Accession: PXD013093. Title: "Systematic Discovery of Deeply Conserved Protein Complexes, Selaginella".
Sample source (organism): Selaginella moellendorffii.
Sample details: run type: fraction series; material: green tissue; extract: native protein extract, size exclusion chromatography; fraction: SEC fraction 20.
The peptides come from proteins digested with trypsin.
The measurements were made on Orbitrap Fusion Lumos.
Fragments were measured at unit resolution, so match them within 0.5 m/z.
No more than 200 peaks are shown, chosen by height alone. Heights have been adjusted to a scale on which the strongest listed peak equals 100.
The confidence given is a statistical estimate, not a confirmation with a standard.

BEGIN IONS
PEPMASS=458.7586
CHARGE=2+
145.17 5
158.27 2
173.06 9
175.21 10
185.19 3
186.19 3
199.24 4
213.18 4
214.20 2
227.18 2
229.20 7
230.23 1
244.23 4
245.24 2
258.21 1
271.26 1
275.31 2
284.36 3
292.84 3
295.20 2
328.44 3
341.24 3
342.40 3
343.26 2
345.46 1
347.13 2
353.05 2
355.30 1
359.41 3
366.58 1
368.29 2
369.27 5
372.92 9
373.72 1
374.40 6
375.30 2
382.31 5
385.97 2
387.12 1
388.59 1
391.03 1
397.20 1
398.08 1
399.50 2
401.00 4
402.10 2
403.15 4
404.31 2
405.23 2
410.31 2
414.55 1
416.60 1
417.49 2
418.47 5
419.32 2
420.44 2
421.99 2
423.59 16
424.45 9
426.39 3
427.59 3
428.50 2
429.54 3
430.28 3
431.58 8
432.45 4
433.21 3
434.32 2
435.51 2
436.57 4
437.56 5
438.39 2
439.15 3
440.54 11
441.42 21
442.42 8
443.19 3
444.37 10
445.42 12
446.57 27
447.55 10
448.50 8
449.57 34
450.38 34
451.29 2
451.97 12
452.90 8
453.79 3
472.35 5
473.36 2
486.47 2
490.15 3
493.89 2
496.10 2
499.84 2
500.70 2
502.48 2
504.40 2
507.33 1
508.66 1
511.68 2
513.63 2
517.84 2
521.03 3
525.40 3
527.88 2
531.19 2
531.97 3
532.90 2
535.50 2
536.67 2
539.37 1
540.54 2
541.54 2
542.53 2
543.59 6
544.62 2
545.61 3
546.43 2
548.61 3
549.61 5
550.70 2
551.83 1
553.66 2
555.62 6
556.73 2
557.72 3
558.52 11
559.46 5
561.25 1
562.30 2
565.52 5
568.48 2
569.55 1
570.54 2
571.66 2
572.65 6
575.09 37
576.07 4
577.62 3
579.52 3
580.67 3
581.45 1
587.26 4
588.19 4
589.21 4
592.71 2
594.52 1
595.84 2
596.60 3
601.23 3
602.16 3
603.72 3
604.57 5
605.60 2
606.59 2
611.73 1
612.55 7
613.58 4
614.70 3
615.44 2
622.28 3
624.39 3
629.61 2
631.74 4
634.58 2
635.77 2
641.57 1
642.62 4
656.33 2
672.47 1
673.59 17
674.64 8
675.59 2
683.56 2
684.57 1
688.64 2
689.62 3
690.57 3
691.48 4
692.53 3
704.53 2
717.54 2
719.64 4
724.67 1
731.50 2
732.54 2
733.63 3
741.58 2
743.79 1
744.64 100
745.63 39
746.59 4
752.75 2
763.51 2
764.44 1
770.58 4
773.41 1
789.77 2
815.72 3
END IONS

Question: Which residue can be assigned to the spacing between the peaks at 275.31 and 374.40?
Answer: With a residue mass of 99.07, valine (V) matches the gap of 99.09.

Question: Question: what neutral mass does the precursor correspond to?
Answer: 915.503 Da, obtained as 2 × (m/z − 1.00728).

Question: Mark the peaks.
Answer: y2 at 275.31, y3 at 374.40, y4 at 445.42, y5 at 558.52, y6 at 673.59, y7 at 744.64, y7++ at 372.92, b2 at 173.06, b3 at 244.23, b5 at 472.35, b8 at 770.58, a5 at 444.37, p-H2O++ at 449.57, y3 iso1 at 375.30, y5 iso1 at 559.46, y6 iso1 at 674.64, y7 iso1 at 745.63

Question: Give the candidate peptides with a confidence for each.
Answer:
#1 TAADLAVQK | 99%

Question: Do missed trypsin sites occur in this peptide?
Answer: No missed cleavages.

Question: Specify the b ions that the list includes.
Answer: b2, b3, b5 and b8.

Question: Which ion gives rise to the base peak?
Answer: Peak m/z 744.64 -> y7: the last 7 residues (ADLAVQK), charge 1+.

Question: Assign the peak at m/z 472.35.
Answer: Ion: b5. m/z: 472.35. Corresponds to the first 5 residues (TAADL), charge 1+.